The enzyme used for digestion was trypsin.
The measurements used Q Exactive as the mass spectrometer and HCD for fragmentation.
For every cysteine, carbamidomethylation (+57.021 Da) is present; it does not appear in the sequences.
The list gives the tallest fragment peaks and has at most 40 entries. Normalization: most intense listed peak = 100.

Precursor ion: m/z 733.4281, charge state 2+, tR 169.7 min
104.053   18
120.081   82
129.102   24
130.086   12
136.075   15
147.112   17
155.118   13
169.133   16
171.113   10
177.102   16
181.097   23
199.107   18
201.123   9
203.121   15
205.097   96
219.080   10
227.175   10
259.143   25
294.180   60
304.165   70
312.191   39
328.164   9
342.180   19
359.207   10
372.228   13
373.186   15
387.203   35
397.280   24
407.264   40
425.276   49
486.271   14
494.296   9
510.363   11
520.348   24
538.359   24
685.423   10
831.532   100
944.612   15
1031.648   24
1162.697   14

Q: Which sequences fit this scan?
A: FGVMSIPTLILFK
Confidence: confident
Not ruled out: none close

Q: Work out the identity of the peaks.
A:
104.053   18 [Imm-M]
120.081   82 [Imm-F]
129.102   24 [y1-H2O]
130.086   12 [y1-NH3]
136.075   15 [?]
147.112   17 [y1]
155.118   13 [?]
169.133   16 [?]
171.113   10 [internal PT-CO]
177.102   16 [a2]
181.097   23 [internal PT-H2O]
199.107   18 [internal PT]
201.123   9 [internal SI]
203.121   15 [?]
205.097   96 [b2]
219.080   10 [internal MS]
227.175   10 [internal LI]
259.143   25 [?]
294.180   60 [y2]
304.165   70 [b3]
312.191   39 [internal IPT]
328.164   9 [?]
342.180   19 [?]
359.207   10 [?]
372.228   13 [?]
373.186   15 [?]
387.203   35 [?]
397.280   24 [?]
407.264   40 [y3]
425.276   49 [internal IPTL]
486.271   14 [?]
494.296   9 [?]
510.363   11 [?]
520.348   24 [y4]
538.359   24 [internal PTLIL]
685.423   10 [internal PTLILF]
831.532   100 [y7]
944.612   15 [y8]
1031.648   24 [y9]
1162.697   14 [y10]

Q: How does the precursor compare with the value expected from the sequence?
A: The calculated m/z is 733.4280, so the error is +0.1 ppm.

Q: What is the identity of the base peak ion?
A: You are looking at y7 at m/z 831.532, which corresponds to the last 7 residues (PTLILFK), charge 1+.